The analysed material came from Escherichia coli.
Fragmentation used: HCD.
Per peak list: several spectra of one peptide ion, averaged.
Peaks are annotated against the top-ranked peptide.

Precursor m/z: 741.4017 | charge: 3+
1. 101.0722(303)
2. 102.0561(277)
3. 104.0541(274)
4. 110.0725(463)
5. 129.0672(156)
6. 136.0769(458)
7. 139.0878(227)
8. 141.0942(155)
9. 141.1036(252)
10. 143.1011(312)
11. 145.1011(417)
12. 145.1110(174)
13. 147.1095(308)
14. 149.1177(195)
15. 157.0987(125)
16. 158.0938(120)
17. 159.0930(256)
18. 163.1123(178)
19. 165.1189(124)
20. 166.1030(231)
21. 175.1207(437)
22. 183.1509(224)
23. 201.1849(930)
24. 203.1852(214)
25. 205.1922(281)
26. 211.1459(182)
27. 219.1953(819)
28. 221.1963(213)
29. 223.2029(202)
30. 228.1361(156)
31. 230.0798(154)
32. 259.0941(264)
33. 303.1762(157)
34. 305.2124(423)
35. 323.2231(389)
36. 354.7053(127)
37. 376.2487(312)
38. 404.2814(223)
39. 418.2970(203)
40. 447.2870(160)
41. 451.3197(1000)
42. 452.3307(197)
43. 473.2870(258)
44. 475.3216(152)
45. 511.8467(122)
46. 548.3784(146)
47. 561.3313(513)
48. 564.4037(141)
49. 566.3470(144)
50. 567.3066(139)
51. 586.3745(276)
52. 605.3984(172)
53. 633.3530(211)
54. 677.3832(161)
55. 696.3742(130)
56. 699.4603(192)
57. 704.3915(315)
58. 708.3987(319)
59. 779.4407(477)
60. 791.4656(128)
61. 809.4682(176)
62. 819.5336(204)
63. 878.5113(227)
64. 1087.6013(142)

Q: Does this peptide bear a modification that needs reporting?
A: Yes: an iTRAQ 8-plex tag on the N-terminus and carbamidomethylation on C9.

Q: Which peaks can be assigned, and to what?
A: 101.07 (immonium Q), 102.06 (immonium E), 158.09 (y1-NH3), 175.12 (y1), 228.14 (internal AVG), 303.18 (y3), 305.21 (tag ion), 376.25 (b1), 447.29 (b2), 473.29 (y5), 561.33 (b3), 586.37 (y6), 699.46 (y7), 708.40 (b4), 779.44 (b5), 878.51 (b6), 1087.60 (y10)

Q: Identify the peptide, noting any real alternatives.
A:
#1 [iTRAQ8plex]-AANFAVQEC[Carbamidomethyl]DLLIAVGAR (confident)

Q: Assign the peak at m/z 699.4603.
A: Peak at m/z 699.4603, assigned y7: the last 7 residues (LIAVGAR), charge 1+.

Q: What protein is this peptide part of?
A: Putative acetolactate synthase isozyme 2 large subunit (ilvG, P0DP89), residues 255 to 272.

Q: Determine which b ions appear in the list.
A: b1, b2, b3, b4, b5 and b6.

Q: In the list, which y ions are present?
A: y1, y3, y5, y6, y7 and y10.